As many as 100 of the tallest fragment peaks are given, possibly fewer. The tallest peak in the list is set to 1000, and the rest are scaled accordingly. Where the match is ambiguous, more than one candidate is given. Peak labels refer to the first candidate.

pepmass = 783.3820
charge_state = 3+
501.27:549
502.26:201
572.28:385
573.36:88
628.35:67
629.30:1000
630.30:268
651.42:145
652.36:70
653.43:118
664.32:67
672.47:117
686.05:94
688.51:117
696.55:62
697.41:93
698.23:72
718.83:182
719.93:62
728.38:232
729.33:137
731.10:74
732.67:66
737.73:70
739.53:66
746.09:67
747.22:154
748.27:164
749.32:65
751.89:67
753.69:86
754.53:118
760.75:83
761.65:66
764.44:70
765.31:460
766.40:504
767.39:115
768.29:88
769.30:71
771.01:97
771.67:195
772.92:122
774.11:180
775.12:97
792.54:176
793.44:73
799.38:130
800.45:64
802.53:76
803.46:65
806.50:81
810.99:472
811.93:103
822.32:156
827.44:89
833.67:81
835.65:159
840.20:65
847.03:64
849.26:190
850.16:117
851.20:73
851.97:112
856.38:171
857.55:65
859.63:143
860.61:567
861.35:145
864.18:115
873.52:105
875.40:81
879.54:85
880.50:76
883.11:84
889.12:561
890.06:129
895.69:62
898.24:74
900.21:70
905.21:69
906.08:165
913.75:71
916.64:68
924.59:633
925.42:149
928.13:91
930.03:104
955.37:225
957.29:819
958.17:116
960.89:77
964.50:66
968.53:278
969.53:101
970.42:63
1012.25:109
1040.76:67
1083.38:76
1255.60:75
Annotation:
- 501.27: y4
- 572.28: y5 +A
- 629.30: y6 +G
- 728.38: y7 +V
- 799.38: y8 +A
- 792.54: y15++
- 906.08: y17++ +IN
- 765.31: b7
- 718.83: b13++
- 810.99: b15++ +LA
- 860.61: b16++ +V
- 889.12: b17++ +G
- 924.59: b18++ +A
- 748.27: b7-NH3
- 653.43: b12-H2O++
- 766.40: b14-H2O++
- 502.26: y4 isotope
- 573.36: y5 isotope
- 630.30: y6 isotope
- 729.33: y7 isotope
- 749.32: b7-NH3 isotope
- 800.45: y8 isotope
Peptide: TC[Methylthio]SSIINPPQSC[Methylthio]ILAVGAPQTR
Match probability: 90%
Lower-ranked matches: none
Modified residues: methylthio (MMTS) blocking on C2 and methylthio (MMTS) blocking on C12
Chemical formula: C97H166N28O31S4
Calculated mass: 2347.1157 Da
Precursor mass error: +3.6 ppm
Share of listed intensity explained: 46%
Bond coverage: 8 of 21
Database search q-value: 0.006
Protein match: Acetyltransferase component of pyruvate dehydrogenase complex (BEMITA_LOCUS8955, A0A7S5HG19)
Location: 434-455

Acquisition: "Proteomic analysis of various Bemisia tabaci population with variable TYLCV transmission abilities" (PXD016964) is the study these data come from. The sample was sourced from Bemisia tabaci. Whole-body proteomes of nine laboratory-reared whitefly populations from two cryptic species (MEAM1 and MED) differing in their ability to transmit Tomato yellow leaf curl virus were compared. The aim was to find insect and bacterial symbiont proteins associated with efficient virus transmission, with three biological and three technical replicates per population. Sample details: material: whole adult insects; medium: cotton seedlings. Peptides were generated by digestion with trypsin. Instrument = LTQ Orbitrap Velos. Fragment masses are of low resolution, good to about 0.5 m/z.